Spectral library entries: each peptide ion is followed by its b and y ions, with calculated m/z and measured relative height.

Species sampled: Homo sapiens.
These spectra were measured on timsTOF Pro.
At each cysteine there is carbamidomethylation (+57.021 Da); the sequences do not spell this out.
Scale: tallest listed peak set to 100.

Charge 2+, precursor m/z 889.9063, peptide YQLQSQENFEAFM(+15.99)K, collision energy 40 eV
292.129 (100) "b2+"
294.148 (8) "y2+"
405.213 (56) "b3+"
441.217 (34) "y3+"
512.254 (68) "y4+"
533.272 (59) "b4+"
620.304 (26) "b5+"
641.296 (37) "y5+"
748.362 (12) "b6+"
788.365 (36) "y6+"
877.405 (27) "b7+"
902.408 (47) "y7+"
991.448 (5) "b8+"
1031.450 (33) "y8+"
1138.516 (13) "b9+"
1159.509 (41) "y9+"
1246.541 (62) "y10+"
1267.559 (7) "b10+"
1338.596 (7) "b11+"
1374.599 (28) "y11+"
1485.664 (4) "b12+"
1487.683 (20) "y12+"
1632.700 (5) "b13+"

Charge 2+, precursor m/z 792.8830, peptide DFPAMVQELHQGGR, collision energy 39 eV
263.103 (37) "b2+"
289.162 (40) "y3+"
360.155 (89) "b3+"
417.220 (20) "y4+"
431.193 (77) "b4+"
554.279 (51) "y5+"
562.233 (39) "b5+"
661.301 (44) "b6+"
667.363 (44) "y6+"
789.360 (48) "b7+"
796.406 (51) "y7+"
918.403 (49) "b8+"
924.465 (100) "y8+"
1023.533 (30) "y9+"
1031.487 (47) "b9+"
1154.573 (36) "y10+"
1168.546 (26) "b10+"
1225.611 (39) "y11+"
1296.604 (47) "b11+"
1322.663 (24) "y12+"

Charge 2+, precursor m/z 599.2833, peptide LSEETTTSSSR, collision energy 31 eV
349.183 (52) "y3+"
537.263 (88) "y5+"
638.310 (72) "y6+"
739.358 (100) "y7+"
868.401 (98) "y8+"
997.443 (75) "y9+"
1084.475 (9) "y10+"

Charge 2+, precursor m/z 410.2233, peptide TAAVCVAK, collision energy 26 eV
218.150 (54) "y2+"
317.218 (50) "y3+"
477.249 (67) "y4+"
576.317 (38) "y5+"
602.297 (33) "b6+"
647.354 (100) "y6+"
718.392 (60) "y7+"

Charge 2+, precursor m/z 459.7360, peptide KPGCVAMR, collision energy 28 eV
306.159 (41) "y2+"
443.207 (70) "b4+"
476.265 (55) "y4+"
613.313 (38) "b6+"
636.296 (63) "y5+"
693.317 (70) "y6+"
790.370 (100) "y7+"

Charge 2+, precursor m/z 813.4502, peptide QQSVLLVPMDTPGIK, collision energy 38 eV
443.225 (46) "b4+"
556.309 (88) "b5+"
630.346 (89) "y6+"
669.393 (40) "b6+"
858.439 (81) "y8+"
957.507 (37) "y9+"
1070.591 (100) "y10+"
1183.676 (48) "y11+"

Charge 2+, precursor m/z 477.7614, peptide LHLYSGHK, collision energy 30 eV
284.172 (72) "y2+"
364.234 (56) "b3+"
428.225 (71) "y4+"
591.289 (100) "y5+"
704.373 (93) "y6+"
841.432 (71) "y7+"

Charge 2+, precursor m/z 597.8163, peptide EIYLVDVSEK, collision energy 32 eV
462.256 (32) "y4+"
577.283 (46) "y5+"
676.351 (54) "y6+"
789.435 (100) "y7+"
952.499 (38) "y8+"